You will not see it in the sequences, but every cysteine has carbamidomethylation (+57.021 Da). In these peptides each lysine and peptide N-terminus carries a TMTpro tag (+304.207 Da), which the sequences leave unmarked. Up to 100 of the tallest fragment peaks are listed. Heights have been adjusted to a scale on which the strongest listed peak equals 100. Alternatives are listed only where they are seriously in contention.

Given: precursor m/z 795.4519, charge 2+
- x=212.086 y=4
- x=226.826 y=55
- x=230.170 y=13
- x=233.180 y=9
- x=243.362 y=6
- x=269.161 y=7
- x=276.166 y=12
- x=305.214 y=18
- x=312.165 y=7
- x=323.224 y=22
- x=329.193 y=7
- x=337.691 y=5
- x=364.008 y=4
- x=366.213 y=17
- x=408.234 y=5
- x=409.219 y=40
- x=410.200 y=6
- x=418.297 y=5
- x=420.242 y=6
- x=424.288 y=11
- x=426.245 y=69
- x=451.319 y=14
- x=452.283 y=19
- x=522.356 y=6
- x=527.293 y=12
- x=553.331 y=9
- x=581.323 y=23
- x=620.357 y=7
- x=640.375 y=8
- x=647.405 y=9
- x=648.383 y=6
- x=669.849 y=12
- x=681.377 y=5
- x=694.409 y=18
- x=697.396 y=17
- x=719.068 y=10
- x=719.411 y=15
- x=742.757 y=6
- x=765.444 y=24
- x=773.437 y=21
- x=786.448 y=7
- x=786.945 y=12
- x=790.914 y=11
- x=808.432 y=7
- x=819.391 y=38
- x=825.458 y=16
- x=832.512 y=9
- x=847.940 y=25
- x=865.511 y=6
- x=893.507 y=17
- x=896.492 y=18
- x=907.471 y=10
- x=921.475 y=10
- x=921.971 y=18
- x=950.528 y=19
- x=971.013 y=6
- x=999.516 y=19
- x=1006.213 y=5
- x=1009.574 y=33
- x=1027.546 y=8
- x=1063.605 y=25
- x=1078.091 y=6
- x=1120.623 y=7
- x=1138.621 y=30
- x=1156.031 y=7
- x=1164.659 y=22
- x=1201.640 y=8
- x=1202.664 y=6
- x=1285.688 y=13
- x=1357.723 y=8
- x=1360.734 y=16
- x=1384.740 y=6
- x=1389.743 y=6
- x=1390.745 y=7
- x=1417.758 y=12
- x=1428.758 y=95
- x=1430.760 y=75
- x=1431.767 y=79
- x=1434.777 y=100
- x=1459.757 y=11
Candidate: FELAQGLTPPGR
Confidence: 99%
Modified residues: only the fixed ones
Backbone bonds with an ion: 9 of 11
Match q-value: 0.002
From protein: Uncharacterized protein (Bd1662, Q6MMG9)
Precursor neutral mass: 1588.889 Da
Labelled peaks:
305.21,tag ion
312.17,y_3-17
329.19,y_3
408.23,y_4-18
409.22,y_4-17
424.29,a_1
426.25,y_4
452.28,b_1
527.29,y_5
553.33,a_2
581.32,b_2
640.38,y_6
694.41,b_3
697.40,y_7
765.44,b_4
786.45,prec-18^2+
786.95,prec-17^2+
808.43,y_8-17
825.46,y_8
865.51,a_5
893.51,b_5
896.49,y_9
950.53,b_6
1009.57,y_10
1063.61,b_7
1120.62,y_11-18
1138.62,y_11
1164.66,b_8

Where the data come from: Protease: trypsin. Data were collected on Orbitrap Fusion Lumos.